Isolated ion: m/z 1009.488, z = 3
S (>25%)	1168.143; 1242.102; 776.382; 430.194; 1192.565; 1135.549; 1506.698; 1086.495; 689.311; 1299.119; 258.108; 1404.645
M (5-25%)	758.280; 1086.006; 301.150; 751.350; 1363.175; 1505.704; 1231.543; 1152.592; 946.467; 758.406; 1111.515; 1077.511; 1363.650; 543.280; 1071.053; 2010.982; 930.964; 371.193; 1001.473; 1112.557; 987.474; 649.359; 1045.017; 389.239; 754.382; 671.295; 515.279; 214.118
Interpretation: TAQEIVNVC[Carbamidomethyl]YQTLTEYDEHLTQLEK isolated at M+1
Confidence: probable
Chemical formula: C131H205N33O47S; Theoretical neutral mass: 3024.4386 Da; Share of listed intensity explained: 43%; Bonds covered: 11 of 24; Residues the ladder does not order: T1-Q3, Y10-L13, E15-Y16, D17-Q22, L23-K25
Labelled peaks:
301.150: b3
371.193: QEI internal
389.239: y3
430.194: b4
543.280: b5
1086.006: y17 2+
1112.557: y9
1135.549: y18 2+
1192.565: y19 2+
1242.102: y20 2+
1363.175: y22 2+
1404.645: y11
1505.704: y12
1506.698: y12 isotope
2010.982: y16

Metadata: Source organism: Homo sapiens. Recorded for this sample: strain: U2OS; treatment: hydroxyurea; time: 2 h; extract: His10-SUMO-2 conjugate purification (denaturing). The peptides result from digestion with trypsin. Dissociation method: HCD.